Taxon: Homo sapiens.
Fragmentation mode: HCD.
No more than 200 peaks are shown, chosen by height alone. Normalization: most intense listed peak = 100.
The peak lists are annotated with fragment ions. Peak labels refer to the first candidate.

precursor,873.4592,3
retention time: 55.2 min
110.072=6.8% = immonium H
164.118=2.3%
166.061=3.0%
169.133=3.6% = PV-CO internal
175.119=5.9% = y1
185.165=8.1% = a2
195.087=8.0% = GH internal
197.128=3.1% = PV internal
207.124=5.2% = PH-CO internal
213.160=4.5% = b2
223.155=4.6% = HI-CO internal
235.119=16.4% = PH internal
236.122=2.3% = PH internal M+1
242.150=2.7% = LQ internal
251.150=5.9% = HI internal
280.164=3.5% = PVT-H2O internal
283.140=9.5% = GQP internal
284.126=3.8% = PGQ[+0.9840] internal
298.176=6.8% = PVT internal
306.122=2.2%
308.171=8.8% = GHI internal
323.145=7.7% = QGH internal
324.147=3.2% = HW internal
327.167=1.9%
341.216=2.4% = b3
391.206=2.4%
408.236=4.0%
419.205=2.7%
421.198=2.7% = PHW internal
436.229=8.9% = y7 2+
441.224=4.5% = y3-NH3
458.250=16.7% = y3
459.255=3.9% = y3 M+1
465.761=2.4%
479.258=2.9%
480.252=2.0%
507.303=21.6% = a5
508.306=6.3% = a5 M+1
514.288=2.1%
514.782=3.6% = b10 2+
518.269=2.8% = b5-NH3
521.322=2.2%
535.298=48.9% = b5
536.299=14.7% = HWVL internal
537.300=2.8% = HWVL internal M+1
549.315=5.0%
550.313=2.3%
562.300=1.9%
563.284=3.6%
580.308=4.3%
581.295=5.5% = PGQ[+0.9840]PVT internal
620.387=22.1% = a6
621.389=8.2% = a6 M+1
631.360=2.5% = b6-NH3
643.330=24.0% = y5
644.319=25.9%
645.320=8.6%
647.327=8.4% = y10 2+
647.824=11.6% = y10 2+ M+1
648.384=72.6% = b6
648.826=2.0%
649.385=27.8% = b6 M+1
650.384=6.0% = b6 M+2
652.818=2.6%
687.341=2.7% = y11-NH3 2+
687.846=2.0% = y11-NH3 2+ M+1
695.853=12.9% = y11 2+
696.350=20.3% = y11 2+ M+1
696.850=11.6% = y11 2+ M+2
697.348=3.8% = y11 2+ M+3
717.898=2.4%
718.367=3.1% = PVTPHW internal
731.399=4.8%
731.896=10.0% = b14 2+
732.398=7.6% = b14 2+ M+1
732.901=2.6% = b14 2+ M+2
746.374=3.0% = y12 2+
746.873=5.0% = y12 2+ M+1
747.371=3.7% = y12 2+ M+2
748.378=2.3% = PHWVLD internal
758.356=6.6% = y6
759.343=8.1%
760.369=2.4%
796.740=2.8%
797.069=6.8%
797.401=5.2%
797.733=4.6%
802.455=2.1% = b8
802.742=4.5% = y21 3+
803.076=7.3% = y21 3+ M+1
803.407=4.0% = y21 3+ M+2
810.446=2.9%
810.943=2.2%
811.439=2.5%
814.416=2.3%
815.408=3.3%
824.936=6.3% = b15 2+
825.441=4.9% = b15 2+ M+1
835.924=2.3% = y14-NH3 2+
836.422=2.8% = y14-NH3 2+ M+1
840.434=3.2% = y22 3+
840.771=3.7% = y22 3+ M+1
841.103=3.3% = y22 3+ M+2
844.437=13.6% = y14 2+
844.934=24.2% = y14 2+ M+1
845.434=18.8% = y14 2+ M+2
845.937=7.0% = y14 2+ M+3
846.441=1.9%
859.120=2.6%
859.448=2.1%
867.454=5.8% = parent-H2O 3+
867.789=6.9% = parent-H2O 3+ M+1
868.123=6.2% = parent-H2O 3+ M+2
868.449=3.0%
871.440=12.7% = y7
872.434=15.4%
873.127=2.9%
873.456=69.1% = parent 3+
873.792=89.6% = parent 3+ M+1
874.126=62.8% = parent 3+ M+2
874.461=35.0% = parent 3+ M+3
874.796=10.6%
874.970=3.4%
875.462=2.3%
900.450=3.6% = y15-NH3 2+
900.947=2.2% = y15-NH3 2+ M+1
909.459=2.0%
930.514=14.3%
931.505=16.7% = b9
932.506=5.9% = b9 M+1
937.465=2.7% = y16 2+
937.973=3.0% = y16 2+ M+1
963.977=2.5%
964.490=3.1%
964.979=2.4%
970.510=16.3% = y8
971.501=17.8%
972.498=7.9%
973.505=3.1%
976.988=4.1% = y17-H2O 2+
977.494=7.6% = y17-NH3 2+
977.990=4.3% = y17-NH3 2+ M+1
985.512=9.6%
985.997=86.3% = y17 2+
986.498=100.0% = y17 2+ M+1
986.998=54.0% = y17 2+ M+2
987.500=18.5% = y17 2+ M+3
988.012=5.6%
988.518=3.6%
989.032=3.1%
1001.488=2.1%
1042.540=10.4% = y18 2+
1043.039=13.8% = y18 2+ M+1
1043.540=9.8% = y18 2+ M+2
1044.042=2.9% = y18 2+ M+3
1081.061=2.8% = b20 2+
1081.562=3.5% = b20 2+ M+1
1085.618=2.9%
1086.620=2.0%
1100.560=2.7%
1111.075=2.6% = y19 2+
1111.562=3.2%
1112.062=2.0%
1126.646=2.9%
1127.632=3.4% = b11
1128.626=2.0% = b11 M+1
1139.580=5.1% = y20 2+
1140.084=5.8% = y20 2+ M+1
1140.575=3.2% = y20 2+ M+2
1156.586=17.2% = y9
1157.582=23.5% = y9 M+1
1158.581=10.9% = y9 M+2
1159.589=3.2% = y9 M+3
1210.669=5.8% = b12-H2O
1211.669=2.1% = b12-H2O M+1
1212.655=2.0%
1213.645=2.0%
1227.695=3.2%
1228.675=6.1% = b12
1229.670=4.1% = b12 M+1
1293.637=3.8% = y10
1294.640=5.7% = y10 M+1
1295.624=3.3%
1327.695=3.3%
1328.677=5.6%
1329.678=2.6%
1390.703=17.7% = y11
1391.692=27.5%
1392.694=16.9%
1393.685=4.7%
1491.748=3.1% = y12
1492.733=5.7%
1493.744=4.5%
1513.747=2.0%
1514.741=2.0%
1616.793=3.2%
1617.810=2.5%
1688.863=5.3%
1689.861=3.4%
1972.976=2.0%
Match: VLQGHIPGQ[+0.9840]PVTPHWVLDGQPWR, confident
Monoisotopic mass: 2617.3554 Da | Error: +0.2 ppm | Order not fixed by the main ion series: G19-Q20, P21-W22